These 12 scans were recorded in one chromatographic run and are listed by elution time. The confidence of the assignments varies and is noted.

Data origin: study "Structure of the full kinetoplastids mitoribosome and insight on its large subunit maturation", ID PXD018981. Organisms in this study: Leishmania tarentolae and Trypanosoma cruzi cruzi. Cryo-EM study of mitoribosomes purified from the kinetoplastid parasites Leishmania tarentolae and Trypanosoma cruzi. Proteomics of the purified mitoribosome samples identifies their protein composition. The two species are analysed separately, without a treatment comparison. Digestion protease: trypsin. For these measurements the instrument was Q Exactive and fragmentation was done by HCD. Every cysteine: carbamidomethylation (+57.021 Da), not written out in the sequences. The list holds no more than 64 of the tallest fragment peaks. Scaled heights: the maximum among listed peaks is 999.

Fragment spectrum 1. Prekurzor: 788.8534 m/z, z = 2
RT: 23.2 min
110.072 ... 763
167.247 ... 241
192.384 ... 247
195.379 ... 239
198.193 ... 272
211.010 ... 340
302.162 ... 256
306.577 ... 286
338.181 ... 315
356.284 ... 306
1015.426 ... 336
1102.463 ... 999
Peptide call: LSHHSTSDDSTAYR
ID confidence: 60%
Other possibilities: none in contention
Fragment annotation: 1015.426 is y9, 1102.463 is y10, 338.181 is b3, 110.072 is imm(H)

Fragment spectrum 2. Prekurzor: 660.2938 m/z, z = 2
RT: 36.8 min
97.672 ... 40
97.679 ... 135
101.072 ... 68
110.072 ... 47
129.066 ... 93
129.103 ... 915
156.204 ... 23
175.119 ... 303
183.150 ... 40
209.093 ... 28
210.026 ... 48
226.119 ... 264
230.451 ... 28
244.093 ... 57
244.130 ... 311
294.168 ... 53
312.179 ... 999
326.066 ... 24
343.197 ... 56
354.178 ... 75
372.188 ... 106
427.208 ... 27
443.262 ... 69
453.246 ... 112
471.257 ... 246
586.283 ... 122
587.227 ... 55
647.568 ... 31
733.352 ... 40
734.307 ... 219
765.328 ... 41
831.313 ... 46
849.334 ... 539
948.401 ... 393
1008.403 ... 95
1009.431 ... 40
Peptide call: GADKVDFCDHR
ID confidence: 99%
Other possibilities: none in contention
Monoisotopic mass: 1318.5724 Da; Error: +0.5 ppm; Backbone bonds with an ion: 9 of 10; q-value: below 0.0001; Protein: Uncharacterized protein (LtaPh_3510900, A0A640KU04); Order not fixed by the main ion series: G1-A2
Fragment annotation: 175.119 is y1, 312.179 is y2, 427.208 is y3, 734.307 is y5, 849.334 is y6, 948.401 is y7, 129.066 is b2, 244.093 is b3, 372.188 is b4, 471.257 is b5, 586.283 is b6, 733.352 is b7, 1008.403 is b9, 294.168 is y2-H2O, 831.313 is y6-H2O, 354.178 is b4-H2O, 453.246 is b5-H2O, 101.072 is a2, 443.262 is a5, 244.130 is DK internal, 343.197 is DKV internal, 110.072 is imm(H)

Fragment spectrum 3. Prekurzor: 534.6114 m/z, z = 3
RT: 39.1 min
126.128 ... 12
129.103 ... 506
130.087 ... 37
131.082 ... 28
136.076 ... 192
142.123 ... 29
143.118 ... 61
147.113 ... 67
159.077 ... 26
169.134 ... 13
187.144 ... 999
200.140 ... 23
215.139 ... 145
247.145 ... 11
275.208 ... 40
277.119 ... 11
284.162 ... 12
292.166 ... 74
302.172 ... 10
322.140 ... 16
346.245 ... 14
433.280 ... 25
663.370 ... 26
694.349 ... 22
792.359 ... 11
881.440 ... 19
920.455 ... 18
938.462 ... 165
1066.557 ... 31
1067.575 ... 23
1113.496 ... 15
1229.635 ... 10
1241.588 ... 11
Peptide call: TLSAYKGSMETSAKK
ID confidence: 99%
Other possibilities: none in contention
Monoisotopic mass: 1600.8131 Da; Error: -0.4 ppm; Backbone bonds with an ion: 10 of 14; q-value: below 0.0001; Protein: G domain-containing protein (LtaPh_3551800, A0A640KTU8); Order not fixed by the main ion series: T1-L2, A4-Y5, S8-M9, E10-T11
Fragment annotation: 147.113 is y1, 275.208 is y2, 346.245 is y3, 433.280 is y4, 663.370 is y6, 881.440 is y8, 938.462 is y9, 1066.557 is y10, 694.349 is y13^2, 215.139 is b2, 302.172 is b3, 129.103 is y1-H2O, 130.087 is y1-NH3, 920.455 is y9-H2O, 284.162 is b3-H2O, 187.144 is a2, 131.082 is SA-CO internal, 159.077 is SA internal, 200.140 is AK internal, 292.166 is YK internal, 322.140 is SAY internal, 136.076 is imm(Y)

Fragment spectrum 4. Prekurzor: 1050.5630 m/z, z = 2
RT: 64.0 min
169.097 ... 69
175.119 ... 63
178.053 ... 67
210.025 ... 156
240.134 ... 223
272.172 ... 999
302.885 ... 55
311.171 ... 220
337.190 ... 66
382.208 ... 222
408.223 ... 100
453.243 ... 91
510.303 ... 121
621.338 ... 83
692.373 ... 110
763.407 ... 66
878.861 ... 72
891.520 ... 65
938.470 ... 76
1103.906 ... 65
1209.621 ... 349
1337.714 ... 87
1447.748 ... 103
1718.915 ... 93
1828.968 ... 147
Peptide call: AAPAAPAAAAKPPVNTVAGSDPR
ID confidence: 90%
Other possibilities: none in contention
Monoisotopic mass: 2099.1124 Da; Error: -0.4 ppm; Backbone bonds with an ion: 9 of 22; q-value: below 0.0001; Protein: Dihydrolipoamide acetyltransferase component of pyruvate dehydrogenase complex (LtaPh_2825000, A0A640KLE9); Order not fixed by the main ion series: A1-P3, P6-A8, P12-D21
Fragment annotation: 175.119 is y1, 272.172 is y2, 1209.621 is y12, 1337.714 is y13, 1718.915 is y18, 240.134 is b3, 311.171 is b4, 382.208 is b5, 621.338 is b8, 692.373 is b9, 763.407 is b10, 1828.968 is b21, 169.097 is AP internal, 408.223 is PPVN internal, 510.303 is PAAAAK internal

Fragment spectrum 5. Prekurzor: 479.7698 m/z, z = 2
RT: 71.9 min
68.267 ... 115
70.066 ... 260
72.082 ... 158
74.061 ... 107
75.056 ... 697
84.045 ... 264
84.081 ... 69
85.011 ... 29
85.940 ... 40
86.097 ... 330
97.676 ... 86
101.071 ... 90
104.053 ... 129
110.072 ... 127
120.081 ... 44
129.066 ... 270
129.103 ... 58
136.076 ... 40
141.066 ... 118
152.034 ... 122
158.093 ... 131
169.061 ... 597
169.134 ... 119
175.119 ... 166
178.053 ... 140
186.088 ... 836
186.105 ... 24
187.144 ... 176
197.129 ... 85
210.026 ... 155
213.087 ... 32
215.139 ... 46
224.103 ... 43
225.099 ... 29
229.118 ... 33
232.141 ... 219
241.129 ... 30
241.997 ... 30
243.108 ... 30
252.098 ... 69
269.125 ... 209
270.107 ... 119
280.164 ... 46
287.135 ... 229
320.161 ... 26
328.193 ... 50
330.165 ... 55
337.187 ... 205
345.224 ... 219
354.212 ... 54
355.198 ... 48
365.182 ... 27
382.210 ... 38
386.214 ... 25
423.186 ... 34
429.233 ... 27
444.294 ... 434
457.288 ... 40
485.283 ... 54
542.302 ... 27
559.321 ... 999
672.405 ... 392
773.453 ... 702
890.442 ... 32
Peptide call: GQTIDVLGR
ID confidence: 99%
Other possibilities: none in contention
Monoisotopic mass: 957.5243 Da; Error: +0.7 ppm; Backbone bonds with an ion: 7 of 8; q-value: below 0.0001; Protein: Large ribosomal subunit protein mL46 N-terminal domain-containing protein (LtaPh_0600300, A0A640KA56); Order not fixed by the main ion series: G1-Q2
Fragment annotation: 175.119 is y1, 232.141 is y2, 345.224 is y3, 444.294 is y4, 559.321 is y5, 280.164 is y5^2, 672.405 is y6, 773.453 is y7, 186.088 is b2, 287.135 is b3, 169.061 is b2-NH3, 269.125 is b3-H2O, 270.107 is b3-NH3, 382.210 is b4-H2O, 158.093 is a2, 187.144 is TI-CO internal, 197.129 is TI-H2O internal, 215.139 is TI internal, 229.118 is ID internal, 330.165 is TID internal, 429.233 is TIDV internal, 72.082 is imm(V), 74.061 is imm(T), 84.045 is imm(Q-NH3), 86.097 is imm(L/I), 101.071 is imm(Q)

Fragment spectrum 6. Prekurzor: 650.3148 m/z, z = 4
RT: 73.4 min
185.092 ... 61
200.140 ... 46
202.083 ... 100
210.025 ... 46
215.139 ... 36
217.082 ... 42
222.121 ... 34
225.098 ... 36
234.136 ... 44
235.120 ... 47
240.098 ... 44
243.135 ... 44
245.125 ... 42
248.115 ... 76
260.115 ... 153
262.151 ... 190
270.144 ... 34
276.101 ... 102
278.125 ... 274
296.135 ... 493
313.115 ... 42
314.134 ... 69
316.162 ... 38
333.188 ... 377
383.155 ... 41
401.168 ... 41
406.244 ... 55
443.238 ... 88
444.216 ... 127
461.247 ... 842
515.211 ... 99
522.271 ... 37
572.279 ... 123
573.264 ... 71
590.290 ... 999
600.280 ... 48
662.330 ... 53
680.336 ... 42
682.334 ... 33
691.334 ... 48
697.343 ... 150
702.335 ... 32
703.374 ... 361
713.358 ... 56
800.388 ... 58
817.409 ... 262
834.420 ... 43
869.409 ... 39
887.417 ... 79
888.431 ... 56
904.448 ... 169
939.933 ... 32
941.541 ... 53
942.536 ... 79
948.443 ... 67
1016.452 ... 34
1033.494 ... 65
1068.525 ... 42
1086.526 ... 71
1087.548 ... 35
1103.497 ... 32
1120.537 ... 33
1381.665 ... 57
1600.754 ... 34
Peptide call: ASHPTSVHKWSYPSESNLEQASR
ID confidence: 99%
Other possibilities: none in contention
Monoisotopic mass: 2597.2259 Da; Error: +1.6 ppm; Backbone bonds with an ion: 11 of 22; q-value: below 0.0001; Protein: Uncharacterized protein (LtaPh_1912651, A0A640KEC3); Order not fixed by the main ion series: A1-H3, P4-T5, S6-V7, H8-Y12, P13-S14, S16-N17, S22-R23
Fragment annotation: 262.151 is y2, 333.188 is y3, 461.247 is y4, 590.290 is y5, 703.374 is y6, 904.448 is y8, 1033.494 is y9, 702.335 is y18^3, 296.135 is b3, 680.336 is b7, 1381.665 is b12, 691.334 is b12^2, 948.443 is b17^2, 245.125 is y2-NH3, 316.162 is y3-NH3, 443.238 is y4-H2O, 444.216 is y4-NH3, 222.121 is y4-H2O^2, 572.279 is y5-H2O, 573.264 is y5-NH3, 800.388 is y7-NH3, 887.417 is y8-NH3, 1103.497 is y10-NH3, 600.280 is y11-H2O^2, 278.125 is b3-H2O, 662.330 is b7-H2O, 682.334 is b12-H2O^2, 939.933 is b17-NH3^2, 185.092 is PS internal, 202.083 is SN internal, 215.139 is LE-CO internal, 217.082 is SE internal, 225.098 is SH internal, 235.120 is HP internal, 243.135 is LE internal, 314.134 is PSE internal, 401.168 is PSES internal, 515.211 is PSESN internal, 522.271 is PTSVH internal

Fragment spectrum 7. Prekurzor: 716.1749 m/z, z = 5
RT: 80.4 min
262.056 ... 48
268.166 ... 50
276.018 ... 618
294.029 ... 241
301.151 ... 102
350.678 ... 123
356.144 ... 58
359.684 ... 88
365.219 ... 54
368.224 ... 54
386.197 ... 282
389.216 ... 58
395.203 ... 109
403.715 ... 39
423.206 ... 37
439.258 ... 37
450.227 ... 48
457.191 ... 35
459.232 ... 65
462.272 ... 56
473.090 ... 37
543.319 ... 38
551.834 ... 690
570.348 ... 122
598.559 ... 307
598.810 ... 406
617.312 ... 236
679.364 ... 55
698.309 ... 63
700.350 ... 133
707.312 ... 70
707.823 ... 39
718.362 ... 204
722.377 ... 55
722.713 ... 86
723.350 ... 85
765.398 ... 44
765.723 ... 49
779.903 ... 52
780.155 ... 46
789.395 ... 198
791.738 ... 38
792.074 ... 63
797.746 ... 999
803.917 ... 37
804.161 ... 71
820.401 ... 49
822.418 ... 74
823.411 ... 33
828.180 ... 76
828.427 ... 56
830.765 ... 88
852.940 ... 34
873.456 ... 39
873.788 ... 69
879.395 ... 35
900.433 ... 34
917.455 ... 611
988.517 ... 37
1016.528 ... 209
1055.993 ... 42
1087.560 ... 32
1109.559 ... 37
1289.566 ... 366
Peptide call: VAPPPPPMTAQVPEETYATRPEDPKVAHPAARR
ID confidence: 90%
Other possibilities: none in contention
Monoisotopic mass: 3575.8307 Da; Error: +2.1 ppm; Backbone bonds with an ion: 12 of 32; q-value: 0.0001; Protein: Uncharacterized protein (LtaPh_3633600, A0A640L0U1); Order not fixed by the main ion series: V1-P3, P6-A10, T16-D23, P24-K25, V26-H28, P29-R33
Fragment annotation: 570.348 is y5, 439.258 is y8^2, 551.834 is y10^2, 368.224 is y10^3, 679.364 is y18^3, 722.377 is y19^3, 765.398 is y20^3, 797.746 is y21^3, 830.765 is y22^3, 873.456 is y23^3, 268.166 is b3, 365.219 is b4, 462.272 is b5, 1087.560 is b11, 543.319 is y10-NH3^2, 301.151 is TAQ internal, 356.144 is PEE internal, 389.216 is PPPP internal, 423.206 is PPPM internal, 457.191 is PEET internal, 617.312 is PPPPPM internal, 722.713 is y19^3 M+1, 873.788 is y23^3 M+1

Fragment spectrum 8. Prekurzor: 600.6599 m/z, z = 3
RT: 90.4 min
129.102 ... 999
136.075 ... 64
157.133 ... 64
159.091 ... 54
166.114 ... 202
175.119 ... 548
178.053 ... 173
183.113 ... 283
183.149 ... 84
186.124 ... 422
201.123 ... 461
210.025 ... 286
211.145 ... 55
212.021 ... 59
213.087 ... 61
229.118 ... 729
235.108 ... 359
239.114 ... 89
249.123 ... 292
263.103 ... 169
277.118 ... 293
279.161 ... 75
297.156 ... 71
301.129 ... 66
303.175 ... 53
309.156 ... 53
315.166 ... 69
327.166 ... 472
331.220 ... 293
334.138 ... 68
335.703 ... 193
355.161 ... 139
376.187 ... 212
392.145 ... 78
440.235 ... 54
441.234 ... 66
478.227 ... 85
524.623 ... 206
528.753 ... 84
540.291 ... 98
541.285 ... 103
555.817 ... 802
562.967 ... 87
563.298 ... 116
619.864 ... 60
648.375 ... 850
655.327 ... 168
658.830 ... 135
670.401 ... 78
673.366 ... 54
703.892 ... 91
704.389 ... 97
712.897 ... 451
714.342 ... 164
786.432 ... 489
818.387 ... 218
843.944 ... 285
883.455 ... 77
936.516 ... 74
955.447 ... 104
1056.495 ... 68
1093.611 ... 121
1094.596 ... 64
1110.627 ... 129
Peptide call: LDFEGKPLTELPERR
ID confidence: 99%
Other possibilities: none in contention
Monoisotopic mass: 1798.9577 Da; Error: +0.1 ppm; Backbone bonds with an ion: 10 of 14; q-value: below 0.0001; Protein: Uncharacterized protein (LtaPh_3662100, A0A640KXH3); Order not fixed by the main ion series: P7-E10, P12-E13
Fragment annotation: 175.119 is y1, 331.220 is y2, 166.114 is y2^2, 279.161 is y4^2, 670.401 is y5, 335.703 is y5^2, 1110.627 is y9, 555.817 is y9^2, 619.864 is y10^2, 648.375 is y11^2, 712.897 is y12^2, 786.432 is y13^2, 524.623 is y13^3, 843.944 is y14^2, 562.967 is y14^3, 229.118 is b2, 376.187 is b3, 540.291 is y4-NH3, 703.892 is y12-H2O^2, 704.389 is y12-NH3^2, 883.455 is b8-NH3, 201.123 is a2, 183.149 is PL-CO internal, 186.124 is GK internal, 211.145 is PL internal, 235.108 is DF-CO internal, 249.123 is FE-CO internal, 263.103 is DF internal, 277.118 is FE internal, 297.156 is EGK-H2O internal, 315.166 is EGK internal, 334.138 is FEG internal, 392.145 is DFE internal, 441.234 is PLTE internal, 563.298 is y14^3 M+1

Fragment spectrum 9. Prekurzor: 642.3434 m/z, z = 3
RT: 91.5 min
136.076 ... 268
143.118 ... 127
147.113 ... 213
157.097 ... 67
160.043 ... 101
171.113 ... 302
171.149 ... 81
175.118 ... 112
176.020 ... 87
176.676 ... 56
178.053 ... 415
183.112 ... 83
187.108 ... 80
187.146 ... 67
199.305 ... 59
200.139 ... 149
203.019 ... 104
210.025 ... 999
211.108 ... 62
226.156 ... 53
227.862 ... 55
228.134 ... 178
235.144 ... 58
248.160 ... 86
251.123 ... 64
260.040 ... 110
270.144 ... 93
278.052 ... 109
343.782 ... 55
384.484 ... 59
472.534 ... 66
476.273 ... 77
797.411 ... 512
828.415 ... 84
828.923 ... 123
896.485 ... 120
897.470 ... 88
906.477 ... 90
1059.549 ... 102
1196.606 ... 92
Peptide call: LGVSSLATHYVPHSDLTK
ID confidence: 99%
Other possibilities: none in contention
Monoisotopic mass: 1924.0054 Da; Error: +1.5 ppm; Backbone bonds with an ion: 10 of 17; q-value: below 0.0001; Protein: ATP-dependent RNA helicase, putative (LtaPh_1710900, A0A640KDJ4); Order not fixed by the main ion series: S4-T8, P12-S14, D15-L16
Fragment annotation: 147.113 is y1, 248.160 is y2, 476.273 is y4, 797.411 is y7, 896.485 is y8, 1059.549 is y9, 1196.606 is y10, 828.415 is y15^2, 906.477 is y17^2, 171.113 is b2, 897.470 is y17-H2O^2, 143.118 is a2, 136.076 is imm(Y), 828.923 is y15^2 M+1

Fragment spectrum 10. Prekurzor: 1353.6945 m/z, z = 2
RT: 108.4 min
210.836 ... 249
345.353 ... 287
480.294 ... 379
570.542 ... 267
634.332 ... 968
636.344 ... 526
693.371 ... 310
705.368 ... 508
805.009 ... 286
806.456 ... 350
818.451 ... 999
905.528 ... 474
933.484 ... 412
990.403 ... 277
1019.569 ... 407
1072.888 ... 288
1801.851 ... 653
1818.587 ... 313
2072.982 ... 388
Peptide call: ILGSHGAGLVNHQSMATVDIAPNFTR
ID confidence: 90%
Other possibilities: none in contention
Monoisotopic mass: 2705.3708 Da; Error: +1.4 ppm; Backbone bonds with an ion: 9 of 25; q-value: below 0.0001; Protein: Uncharacterized protein (LtaPh_2706400, A0A640KK59); Order not fixed by the main ion series: I1-A7, H12-V18, P22-R26
Fragment annotation: 634.332 is y5, 705.368 is y6, 818.451 is y7, 933.484 is y8, 1801.851 is y16, 636.344 is b7, 693.371 is b8, 806.456 is b9, 905.528 is b10, 1019.569 is b11

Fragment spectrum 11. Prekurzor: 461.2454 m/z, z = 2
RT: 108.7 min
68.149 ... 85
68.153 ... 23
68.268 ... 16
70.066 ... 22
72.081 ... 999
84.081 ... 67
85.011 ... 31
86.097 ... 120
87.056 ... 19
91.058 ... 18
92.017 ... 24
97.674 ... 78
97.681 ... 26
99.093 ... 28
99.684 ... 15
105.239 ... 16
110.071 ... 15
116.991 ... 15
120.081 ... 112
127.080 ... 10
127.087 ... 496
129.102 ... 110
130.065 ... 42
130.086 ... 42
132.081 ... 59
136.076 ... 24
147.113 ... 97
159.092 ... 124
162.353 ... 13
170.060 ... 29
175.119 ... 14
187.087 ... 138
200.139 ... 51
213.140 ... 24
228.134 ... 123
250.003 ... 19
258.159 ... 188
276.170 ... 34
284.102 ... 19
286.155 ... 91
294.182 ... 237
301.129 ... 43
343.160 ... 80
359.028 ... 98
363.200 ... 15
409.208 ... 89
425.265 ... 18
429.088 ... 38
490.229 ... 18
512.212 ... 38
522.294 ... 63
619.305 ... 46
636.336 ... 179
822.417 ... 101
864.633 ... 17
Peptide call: VWNLDFK
ID confidence: 99%
Other possibilities: none in contention
Monoisotopic mass: 920.4756 Da; Error: +0.7 ppm; Backbone bonds with an ion: 6 of 6; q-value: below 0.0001; Protein: 2-oxoisovalerate dehydrogenase subunit alpha (LtaPh_2116300, A0A640KG17); Order not fixed by the main ion series: none
Fragment annotation: 147.113 is y1, 294.182 is y2, 409.208 is y3, 522.294 is y4, 636.336 is y5, 822.417 is y6, 286.155 is b2, 129.102 is y1-H2O, 130.086 is y1-NH3, 276.170 is y2-H2O, 619.305 is y5-NH3, 258.159 is a2, 200.139 is NL-CO internal, 228.134 is NL internal, 301.129 is WN internal, 343.160 is NLD internal, 490.229 is NLDF internal, 72.081 is imm(V), 84.081 is imm(K-NH3), 86.097 is imm(L/I), 87.056 is imm(N), 120.081 is imm(F), 159.092 is imm(W)

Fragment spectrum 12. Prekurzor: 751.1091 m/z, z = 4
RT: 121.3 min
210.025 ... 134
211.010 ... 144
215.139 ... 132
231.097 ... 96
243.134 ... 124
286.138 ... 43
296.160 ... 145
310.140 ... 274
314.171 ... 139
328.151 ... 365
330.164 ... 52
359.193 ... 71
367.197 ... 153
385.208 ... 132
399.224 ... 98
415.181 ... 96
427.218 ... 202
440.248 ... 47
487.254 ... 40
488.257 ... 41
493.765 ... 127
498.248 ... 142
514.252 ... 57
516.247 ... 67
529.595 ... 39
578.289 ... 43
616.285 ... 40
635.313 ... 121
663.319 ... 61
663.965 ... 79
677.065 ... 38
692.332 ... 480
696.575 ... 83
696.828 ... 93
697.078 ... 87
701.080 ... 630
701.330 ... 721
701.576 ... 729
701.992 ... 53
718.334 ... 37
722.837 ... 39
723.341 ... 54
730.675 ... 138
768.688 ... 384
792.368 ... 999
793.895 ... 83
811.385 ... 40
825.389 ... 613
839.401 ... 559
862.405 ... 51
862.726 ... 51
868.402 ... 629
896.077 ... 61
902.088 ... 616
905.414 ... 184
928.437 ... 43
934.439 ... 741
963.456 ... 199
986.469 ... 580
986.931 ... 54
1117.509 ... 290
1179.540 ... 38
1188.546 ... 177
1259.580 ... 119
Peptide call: ISPTEVANSICQDEERADRLTPCSPR
ID confidence: 90%
Other possibilities: none in contention
Monoisotopic mass: 3000.4029 Da; Error: +1.5 ppm; Backbone bonds with an ion: 12 of 25; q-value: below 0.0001; Protein: Uncharacterized protein (LtaPh_1912651, A0A640KEC3); Order not fixed by the main ion series: S9-I10, C11-D13, E14-D18, R19-T21, P22-R26
Fragment annotation: 616.285 is y5, 493.765 is y8^2, 793.895 is y13^2, 529.595 is y13^3, 663.965 is y16^3, 730.675 is y18^3, 768.688 is y19^3, 792.368 is y20^3, 825.389 is y21^3, 868.402 is y22^3, 902.088 is y23^3, 934.439 is y24^3, 701.080 is y24^4, 963.456 is y25^3, 722.837 is y25^4, 399.224 is b4, 578.289 is y10-NH3^2, 986.931 is y16-NH3^2, 1179.540 is y20-NH3^2, 286.138 is SPT internal, 310.140 is PTE-H2O internal, 328.151 is PTE internal, 330.164 is TEV internal, 415.181 is SPTE internal, 427.218 is PTEV internal, 701.330 is y24^4 M+1, 701.576 is y24^4 M+2